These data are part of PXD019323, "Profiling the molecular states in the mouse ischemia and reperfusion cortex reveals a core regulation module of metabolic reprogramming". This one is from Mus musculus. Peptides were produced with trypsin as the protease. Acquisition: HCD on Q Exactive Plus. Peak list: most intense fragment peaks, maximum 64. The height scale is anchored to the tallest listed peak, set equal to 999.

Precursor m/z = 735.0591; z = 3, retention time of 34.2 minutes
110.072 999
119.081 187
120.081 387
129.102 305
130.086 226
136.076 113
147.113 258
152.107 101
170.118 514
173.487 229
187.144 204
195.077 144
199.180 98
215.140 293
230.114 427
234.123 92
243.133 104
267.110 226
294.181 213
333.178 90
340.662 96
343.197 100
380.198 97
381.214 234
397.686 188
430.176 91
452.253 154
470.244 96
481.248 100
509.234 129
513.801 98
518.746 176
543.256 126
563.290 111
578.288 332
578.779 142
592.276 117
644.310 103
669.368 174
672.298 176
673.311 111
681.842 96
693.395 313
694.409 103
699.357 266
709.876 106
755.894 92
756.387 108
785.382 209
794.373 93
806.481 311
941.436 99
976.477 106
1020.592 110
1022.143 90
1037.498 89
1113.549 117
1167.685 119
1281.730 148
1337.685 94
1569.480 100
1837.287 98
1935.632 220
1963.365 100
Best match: LEHEYIHNFK[+86.0368]LLQASFK - good, 90%
Modifications: hydroxyisobutyrylation on K10; Monoisotopic mass: 2202.1473 Da; Error: +3.7 ppm; Cleavages seen: 14 of 16; Neutral mass: 2202.155 Da; Order not shown by the fragments: L1-E2, L12-Q13
Assigned peaks: 110.072: imm. H | 120.081: imm. F | 129.102: y1-H2O | 130.086: y1-NH3 | 136.076: imm. Y | 147.113: y1 | 215.140: a2 | 243.133: b2 | 267.110: EH internal | 294.181: y2 | 380.198: b3 | 381.214: y3 | 430.176: HEY internal | 452.253: y4 | 509.234: b4 | 518.746: b8^2 | 543.256: HEYI internal | 563.290: y5-NH3 | 592.276: b9^2 | 672.298: b5 | 693.395: y6 | 699.357: b10^2 | 755.894: b11^2 | 785.382: b6 | 806.481: y7 | 1020.592: y8 | 1167.685: y9 | 1281.730: y10